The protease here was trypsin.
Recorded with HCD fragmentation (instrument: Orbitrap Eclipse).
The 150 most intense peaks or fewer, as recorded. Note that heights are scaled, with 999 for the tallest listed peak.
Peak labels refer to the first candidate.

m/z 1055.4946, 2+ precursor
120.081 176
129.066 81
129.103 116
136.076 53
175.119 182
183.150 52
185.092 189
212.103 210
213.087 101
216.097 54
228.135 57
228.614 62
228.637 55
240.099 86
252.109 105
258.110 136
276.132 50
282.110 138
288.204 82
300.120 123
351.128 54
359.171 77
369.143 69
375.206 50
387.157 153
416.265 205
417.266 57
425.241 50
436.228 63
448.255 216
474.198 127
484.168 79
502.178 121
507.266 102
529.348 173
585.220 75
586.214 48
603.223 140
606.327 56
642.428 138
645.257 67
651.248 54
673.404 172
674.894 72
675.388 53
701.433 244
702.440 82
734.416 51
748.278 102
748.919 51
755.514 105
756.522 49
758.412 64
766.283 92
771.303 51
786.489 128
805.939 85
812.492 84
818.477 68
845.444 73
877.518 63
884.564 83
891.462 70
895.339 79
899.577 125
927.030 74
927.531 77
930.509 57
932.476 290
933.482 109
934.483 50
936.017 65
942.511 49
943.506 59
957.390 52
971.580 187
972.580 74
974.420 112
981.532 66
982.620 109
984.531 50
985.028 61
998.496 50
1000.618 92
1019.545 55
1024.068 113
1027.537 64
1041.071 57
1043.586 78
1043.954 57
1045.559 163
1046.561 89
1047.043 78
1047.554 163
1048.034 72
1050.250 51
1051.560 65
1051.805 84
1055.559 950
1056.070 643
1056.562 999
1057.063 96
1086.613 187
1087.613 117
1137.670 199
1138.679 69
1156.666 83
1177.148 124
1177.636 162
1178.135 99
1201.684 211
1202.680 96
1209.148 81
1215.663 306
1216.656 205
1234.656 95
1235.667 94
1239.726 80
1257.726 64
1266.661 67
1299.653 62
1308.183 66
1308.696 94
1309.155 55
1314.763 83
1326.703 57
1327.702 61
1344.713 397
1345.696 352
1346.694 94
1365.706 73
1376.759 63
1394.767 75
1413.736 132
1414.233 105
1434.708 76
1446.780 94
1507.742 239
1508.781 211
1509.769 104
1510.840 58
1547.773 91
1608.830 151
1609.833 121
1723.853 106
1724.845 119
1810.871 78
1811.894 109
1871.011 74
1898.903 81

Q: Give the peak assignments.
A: y1 175.119, y2 288.204, y3 416.265, y4 529.348, y5 642.428, y6 755.514, y7 884.564, y8 971.580, y9 1086.613, y10 1215.663, y11 1344.713, y12 1507.742, y13 1608.830, y14 1723.853, y15 1810.871, b2 213.087, b3 300.120, b4 387.157, b5 502.178, b6 603.223, b7 766.283, b8 895.339, y11-18 1326.703, y11-17 1327.702, b3-18 282.110, b4-18 369.143, b5-18 484.168, b6-18 585.220, b7-18 748.278, a2 185.092, imm(Y) 136.076, y3 13C 417.266, y6 13C 756.522, y8 13C 972.580, y9 13C 1087.613, y13 13C 1609.833, y14 13C 1724.845

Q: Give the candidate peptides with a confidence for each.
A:
1. DPSSDTYEEDSELLLQIR (prob. 99%)

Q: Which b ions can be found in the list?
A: b2, b3, b4, b5, b6, b7 and b8.

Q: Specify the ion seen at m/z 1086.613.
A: m/z 1086.613 is labelled y9, which refers to the last 9 residues (DSELLLQIR), charge 1+.

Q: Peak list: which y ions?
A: y1, y2, y3, y4, y5, y6, y7, y8, y9, y10, y11, y12, y13, y14 and y15.